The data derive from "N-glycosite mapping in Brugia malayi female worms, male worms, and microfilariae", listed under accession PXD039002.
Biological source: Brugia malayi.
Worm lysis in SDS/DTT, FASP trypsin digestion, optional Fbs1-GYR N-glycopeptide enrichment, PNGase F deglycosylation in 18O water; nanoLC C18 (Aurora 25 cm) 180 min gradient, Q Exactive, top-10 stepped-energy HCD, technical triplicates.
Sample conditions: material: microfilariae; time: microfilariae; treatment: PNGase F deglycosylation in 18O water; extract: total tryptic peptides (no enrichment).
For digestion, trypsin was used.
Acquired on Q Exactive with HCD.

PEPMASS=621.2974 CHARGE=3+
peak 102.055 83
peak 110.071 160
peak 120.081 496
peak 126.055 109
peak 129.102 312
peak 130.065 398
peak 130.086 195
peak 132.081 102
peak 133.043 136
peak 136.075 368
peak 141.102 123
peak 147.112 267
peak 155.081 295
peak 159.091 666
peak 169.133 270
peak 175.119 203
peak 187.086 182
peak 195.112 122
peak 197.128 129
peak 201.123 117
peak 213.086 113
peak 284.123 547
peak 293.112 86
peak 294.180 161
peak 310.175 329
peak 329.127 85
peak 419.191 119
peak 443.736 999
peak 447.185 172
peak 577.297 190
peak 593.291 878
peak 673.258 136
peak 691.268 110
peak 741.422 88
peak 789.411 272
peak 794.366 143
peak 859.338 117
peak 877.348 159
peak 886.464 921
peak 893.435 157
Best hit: DGTC(+57.02)SVAWVPPVPGEYK (90%)
Modified residues: carbamidomethylation on C4
Calculated mass: 1860.8716 Da
Bonds covered: 7 of 16
Observed mass: 1860.870 Da
Stretches of unproven order: D1-A7, P11-V12, P13-E15
Matched peaks: {"102.055": "Imm-E", "129.102": "y1-H2O", "130.086": "y1-NH3", "133.043": "Imm-C(cam)", "136.075": "Imm-Y", "147.112": "y1", "155.081": "int PG", "159.091": "Imm-W", "169.133": "int VP-CO", "195.112": "int PP", "197.128": "int VP", "284.123": "int PGE", "293.112": "int EY", "294.180": "int VPP", "310.175": "y2", "443.736": "y8++", "447.185": "int PGEY", "577.297": "int PPVPGE", "593.291": "y5", "673.258": "b7-H2O", "691.268": "b7", "789.411": "y7", "859.338": "b8-H2O", "877.348": "b8", "886.464": "y8"}